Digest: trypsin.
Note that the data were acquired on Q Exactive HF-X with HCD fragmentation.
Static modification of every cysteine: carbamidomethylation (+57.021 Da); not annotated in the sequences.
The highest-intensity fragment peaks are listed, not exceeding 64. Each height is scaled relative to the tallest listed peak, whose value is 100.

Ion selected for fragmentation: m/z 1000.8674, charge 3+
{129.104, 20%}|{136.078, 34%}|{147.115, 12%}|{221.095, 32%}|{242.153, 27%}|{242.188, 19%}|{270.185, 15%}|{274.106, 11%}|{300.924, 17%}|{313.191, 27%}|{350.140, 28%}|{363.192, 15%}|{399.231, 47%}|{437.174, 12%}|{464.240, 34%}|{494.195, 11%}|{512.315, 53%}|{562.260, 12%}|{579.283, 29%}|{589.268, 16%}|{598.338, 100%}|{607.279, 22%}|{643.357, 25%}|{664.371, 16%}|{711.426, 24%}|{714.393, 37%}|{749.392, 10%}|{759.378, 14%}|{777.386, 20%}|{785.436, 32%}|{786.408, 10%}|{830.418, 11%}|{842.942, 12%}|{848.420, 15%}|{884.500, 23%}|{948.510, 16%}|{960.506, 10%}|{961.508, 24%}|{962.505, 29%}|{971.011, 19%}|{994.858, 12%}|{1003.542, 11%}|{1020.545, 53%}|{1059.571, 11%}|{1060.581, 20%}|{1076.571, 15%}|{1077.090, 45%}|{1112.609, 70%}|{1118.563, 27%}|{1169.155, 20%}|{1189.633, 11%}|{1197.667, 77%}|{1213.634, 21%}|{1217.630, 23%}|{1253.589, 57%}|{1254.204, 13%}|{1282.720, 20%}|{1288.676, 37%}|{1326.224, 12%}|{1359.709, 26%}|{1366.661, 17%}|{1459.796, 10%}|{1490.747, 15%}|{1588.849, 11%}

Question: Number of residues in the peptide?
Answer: Residue count: 28.

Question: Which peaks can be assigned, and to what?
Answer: {"129.104": "y1-H2O+", "136.078": "immonium Y", "147.115": "y1+", "221.095": "b2+", "242.153": "internal QL", "274.106": "internal GES", "350.140": "b3+", "363.192": "y3+", "437.174": "b4+", "464.240": "y4+", "494.195": "b5+", "579.283": "a6+", "589.268": "b6-H2O+", "607.279": "b6+", "749.392": "a8+", "759.378": "b8-H2O+", "777.386": "b8+", "786.408": "y14++", "830.418": "b9-H2O+", "842.942": "y15++", "848.420": "b9+", "948.510": "y9+", "961.508": "b10+", "962.505": "y17-NH3++", "971.011": "y17++", "994.858": "precursor-H2O+++", "1020.545": "y18++", "1060.581": "b11+", "1076.571": "y10+", "1077.090": "y19++", "1112.609": "y20++", "1169.155": "y21++", "1197.667": "y22++", "1213.634": "y11+", "1254.204": "y23++", "1282.720": "y24++", "1326.224": "y25++"}

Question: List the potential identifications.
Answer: YGESGLGLAIVQQLMNLHQANVTVTSEK
Match confidence: secure

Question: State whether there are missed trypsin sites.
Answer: No, none.

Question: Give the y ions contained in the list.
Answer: y1, y3, y4, y9, y10, y11, y14, y15, y17, y18, y19, y20, y21, y22, y23, y24 and y25.